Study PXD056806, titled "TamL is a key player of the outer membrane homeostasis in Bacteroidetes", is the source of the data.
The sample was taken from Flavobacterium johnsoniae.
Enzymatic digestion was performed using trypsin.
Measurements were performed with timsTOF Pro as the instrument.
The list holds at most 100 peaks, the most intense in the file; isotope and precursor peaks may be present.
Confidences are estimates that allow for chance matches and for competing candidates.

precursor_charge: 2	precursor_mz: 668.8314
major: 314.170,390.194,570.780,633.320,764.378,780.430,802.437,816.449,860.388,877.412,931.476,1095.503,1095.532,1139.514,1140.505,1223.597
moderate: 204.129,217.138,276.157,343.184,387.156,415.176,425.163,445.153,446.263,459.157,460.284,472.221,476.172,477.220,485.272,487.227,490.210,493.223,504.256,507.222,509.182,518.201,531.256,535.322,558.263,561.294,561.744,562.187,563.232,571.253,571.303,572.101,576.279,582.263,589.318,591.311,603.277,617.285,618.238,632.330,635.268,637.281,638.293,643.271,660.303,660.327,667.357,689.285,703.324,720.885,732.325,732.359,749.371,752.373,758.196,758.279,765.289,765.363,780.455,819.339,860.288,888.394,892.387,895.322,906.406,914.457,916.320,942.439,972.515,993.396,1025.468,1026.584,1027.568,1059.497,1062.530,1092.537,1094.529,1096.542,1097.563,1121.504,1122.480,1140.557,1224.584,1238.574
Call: IEYDNLEALEK
How sure: fairly high
PTMs: none | Chemical formula: C59H93N13O22 | Calculated monoisotopic mass: 1335.6558 Da | Precursor error: -5.7 ppm | Backbone bonds with an ion: 8 of 10 | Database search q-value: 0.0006
Marked peaks: 276.157 is y2; 460.284 is y4; 571.303 is y5-18; 589.318 is y5; 603.277 is y10-18(2+); 618.238 is b5-17; 635.268 is b5; 660.327 is p-17(2+); 816.449 is y7; 877.412 is b7; 914.457 is y8-17; 931.476 is y8; 1094.529 is y9; 1223.597 is y10